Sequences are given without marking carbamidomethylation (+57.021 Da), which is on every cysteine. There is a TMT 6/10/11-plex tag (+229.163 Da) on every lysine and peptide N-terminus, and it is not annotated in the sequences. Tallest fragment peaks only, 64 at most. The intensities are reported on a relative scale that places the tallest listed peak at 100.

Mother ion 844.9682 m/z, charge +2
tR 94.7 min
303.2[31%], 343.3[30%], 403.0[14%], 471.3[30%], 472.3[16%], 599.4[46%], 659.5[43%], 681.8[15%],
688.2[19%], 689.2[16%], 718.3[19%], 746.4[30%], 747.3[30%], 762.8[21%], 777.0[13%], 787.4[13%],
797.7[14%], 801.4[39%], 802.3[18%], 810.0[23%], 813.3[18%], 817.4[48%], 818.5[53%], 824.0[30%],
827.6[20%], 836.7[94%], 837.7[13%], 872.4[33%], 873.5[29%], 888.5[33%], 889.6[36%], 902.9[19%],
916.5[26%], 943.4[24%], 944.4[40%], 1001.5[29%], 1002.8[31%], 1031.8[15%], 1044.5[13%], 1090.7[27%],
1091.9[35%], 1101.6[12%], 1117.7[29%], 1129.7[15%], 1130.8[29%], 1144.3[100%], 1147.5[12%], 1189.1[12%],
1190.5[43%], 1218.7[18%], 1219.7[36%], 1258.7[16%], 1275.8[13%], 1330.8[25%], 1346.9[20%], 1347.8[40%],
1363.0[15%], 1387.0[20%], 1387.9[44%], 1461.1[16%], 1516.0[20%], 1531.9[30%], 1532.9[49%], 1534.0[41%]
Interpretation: LQQFAALQQEQR [near certain, 99%]
Elemental formula: C71[13C]4H122N21[15N]O22 | Monoisotopic mass: 1687.9209 Da | Share of listed intensity explained: 26% | Bond coverage: 9 of 11 | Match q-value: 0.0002 | Protein: Uncharacterized protein (PAPYR_5296, A0ABQ8UHS0) | Order taken from the database: Q9-E10, Q11-R12
Ion assignments:
- b(5), 817.4
- b(3), 599.4
- y(6), 801.4
- y(7), 872.4
- b(6), 888.5
- y(2), 303.2
- b(2), 471.3
- b(1), 343.3
- b(4), 746.4
- b(7), 1001.5
- y(9), 1090.7
- y(8), 943.4
- y(5), 688.2
- y(10), 1218.7
- y(6) M+1, 802.3
- b(8), 1129.7

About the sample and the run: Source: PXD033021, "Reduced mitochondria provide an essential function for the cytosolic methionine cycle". Species of origin: Paratrimastix pyriformis. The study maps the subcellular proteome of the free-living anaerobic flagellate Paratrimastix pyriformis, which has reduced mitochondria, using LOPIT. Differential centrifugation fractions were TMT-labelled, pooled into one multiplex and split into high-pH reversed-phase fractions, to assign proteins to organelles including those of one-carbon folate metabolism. Recorded for this sample: material: cells; tmt channels: differential centrifugation subcellular fractions (LOPIT). enzyme=trypsin. How were the spectra acquired? On Orbitrap Fusion, using CID. Fragment masses are of low resolution, good to about 0.5 m/z.